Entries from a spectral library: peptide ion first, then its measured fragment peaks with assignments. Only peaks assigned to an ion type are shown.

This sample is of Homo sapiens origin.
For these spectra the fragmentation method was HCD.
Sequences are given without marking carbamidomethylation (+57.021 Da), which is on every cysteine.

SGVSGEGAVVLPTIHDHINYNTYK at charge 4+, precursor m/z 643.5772
129.103(8) = y1-H2O; 136.076(8) = immonium Y; 145.061(9) = b2; 147.113(8) = y1
199.108(9) = internal PT; 244.130(12) = b3; 310.177(7) = y2; 393.180(8) = y6-NH3 2+
539.269(15) = y13 3+; 627.273(13) = b8-H2O; 645.287(16) = b8; 652.805(12) = y10 2+
709.347(8) = y11 2+; 709.848(8) = y11 2+ isotope; 726.342(12) = b9-H2O; 744.352(22) = b9
759.873(8) = y12 2+; 760.372(10) = y12 2+ isotope; 799.393(11) = y13-H2O 2+; 799.893(14) = y13-H2O 2+ isotope
802.373(10) = y6; 808.398(100) = y13 2+; 843.422(12) = b10; 864.941(27) = y14 2+
914.474(22) = y15 2+; 964.008(12) = y16 2+; 1052.517(8) = y8; 1167.545(8) = y9
1304.610(9) = y10
Est. probability: 99%

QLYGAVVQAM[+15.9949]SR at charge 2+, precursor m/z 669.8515
136.077(41) = immonium Y; 175.121(20) = y1; 214.156(83) = a2; 224.141(36) = b2-H2O
225.125(10) = b2-NH3; 242.151(32) = b2; 262.154(9) = y2; 292.132(11) = internal YGA
388.191(29) = b3-NH3; 391.200(10) = internal YGAV; 405.216(22) = b3; 445.211(71) = b4-NH3
480.228(23) = y4; 515.270(10) = b5-H2O; 516.251(39) = b5-NH3; 544.287(19) = y5-CH4SO
608.286(59) = y5; 615.322(11) = b6-NH3; 643.357(45) = y6-CH4SO; 660.844(81) = p-H2O 2+
707.356(99) = y6; 742.425(30) = y7-CH4SO; 806.424(59) = y7; 813.464(16) = y8-CH4SO
870.483(55) = y9-CH4SO; 877.460(25) = y8; 934.484(67) = y9; 1033.551(78) = y10-CH4SO
1097.551(100) = y10
Est. probability: 99%

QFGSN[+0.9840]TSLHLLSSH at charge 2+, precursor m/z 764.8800
110.072(15) = immonium H; 156.078(75) = y1; 243.111(12) = y2; 248.142(26) = a2
259.111(13) = b2-NH3; 330.144(36) = y3; 333.161(8) = b3; 439.232(6) = internal TSLH
443.229(28) = y4; 478.226(8) = b9-H2O 2+; 556.319(9) = y5; 627.315(8) = y12 2+
693.380(28) = y6; 700.852(8) = y13 2+; 755.880(51) = p-H2O 2+; 756.369(100) = p-NH3 2+
893.480(12) = y8; 994.550(10) = y9; 1069.509(14) = b10-NH3; 1182.606(10) = b11-NH3
1253.629(29) = y12
Est. probability: 99%

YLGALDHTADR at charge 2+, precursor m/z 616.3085
110.072(6) = immonium H; 136.076(96) = immonium Y; 175.119(49) = y1; 201.123(6) = internal LD-CO
229.119(20) = internal LD; 242.150(7) = internal LGA; 249.160(100) = a2; 277.155(17) = b2
334.176(26) = b3; 357.666(5) = y6 2+; 361.184(5) = y3; 377.219(13) = a4
405.212(7) = b4; 449.724(4) = y8 2+; 462.231(17) = y4; 469.226(7) = y9-H2O 2+
478.236(26) = y9 2+; 534.776(14) = y10 2+; 581.283(12) = y5-H2O; 582.270(5) = y5-NH3
599.292(100) = y5; 607.801(5) = p-NH3 2+; 696.300(5) = y6-H2O; 714.314(41) = y6
827.402(31) = y7; 898.428(6) = y8; 955.460(93) = y9
Est. probability: 99%